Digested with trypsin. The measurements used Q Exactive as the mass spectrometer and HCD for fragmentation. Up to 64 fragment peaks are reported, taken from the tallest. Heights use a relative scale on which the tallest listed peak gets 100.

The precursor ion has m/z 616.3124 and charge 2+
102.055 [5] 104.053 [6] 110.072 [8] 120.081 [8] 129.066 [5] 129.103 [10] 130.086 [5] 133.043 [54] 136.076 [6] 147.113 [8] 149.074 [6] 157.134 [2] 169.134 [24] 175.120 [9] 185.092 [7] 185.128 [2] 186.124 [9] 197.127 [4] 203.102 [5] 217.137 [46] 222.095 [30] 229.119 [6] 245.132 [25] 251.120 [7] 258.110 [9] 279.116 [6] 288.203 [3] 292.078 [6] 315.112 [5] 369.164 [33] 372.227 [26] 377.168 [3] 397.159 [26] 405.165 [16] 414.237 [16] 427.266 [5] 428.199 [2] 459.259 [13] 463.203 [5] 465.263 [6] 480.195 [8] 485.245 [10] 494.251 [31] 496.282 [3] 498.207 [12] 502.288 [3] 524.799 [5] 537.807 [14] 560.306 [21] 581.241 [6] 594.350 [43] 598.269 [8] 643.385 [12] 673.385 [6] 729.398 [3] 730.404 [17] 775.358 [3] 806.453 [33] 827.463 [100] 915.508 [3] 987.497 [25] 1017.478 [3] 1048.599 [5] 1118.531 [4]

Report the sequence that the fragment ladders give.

Precursor m/z = 616.3124, charge = 2+, neutral mass = 1230.610 Da.

y ladder from the C-terminus, baseline water + proton = 19.018:
y1 147.113: +128.095 = K
y 372.227: +225.114 = a gap, perhaps P + Q
y 459.259: +87.032 = S
y 560.306: +101.047 = T
y 673.385: +113.079 = L/I
y 730.404: +57.019 = G
y 827.463: +97.059 = P
y 987.497: +160.034 = C(+57.02)
y 1118.531: +131.034 = M
Mass difference, last y ion to MH+: 113.09 = L/I

The b-ion series, read from the N-terminus, with a start of 1.007 (one proton):
b2 245.132: +244.125 = a gap, perhaps F + P, or L/I + M
b3 405.165: +160.033 = C(+57.02)

So far the sequence reads LMC(cam)PGLTS{225.114}K, with masses in place of the unread parts. Mass does not tell L from I, so L stands for either.

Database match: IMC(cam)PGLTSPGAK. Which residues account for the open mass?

225.114 Da is PGA, whose residues add up to 225.111.
Total: 1230.610 Da calculated, 1230.610 Da from the precursor.

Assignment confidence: near certain, 99%
Peak labels: imm(M) at 104.053 | GA internal at 129.066 | y1-H2O at 129.103 | y1-NH3 at 130.086 | imm(C(cam)) at 133.043 | y1 at 147.113 | SP internal at 185.092 | a2 at 217.137 | b2 at 245.132 | MC(cam) internal at 292.078 | C(cam)PG internal at 315.112 | y4 at 372.227 | a3 at 377.168 | b3 at 405.165 | y9++ at 414.237 | C(cam)PGL internal at 428.199 | y5 at 459.259 | y10-H2O++ at 485.245 | y10++ at 494.251 | y6 at 560.306 | y7 at 673.385 | y8 at 730.404 | y9 at 827.463 | y10 at 987.497 | y11 at 1118.531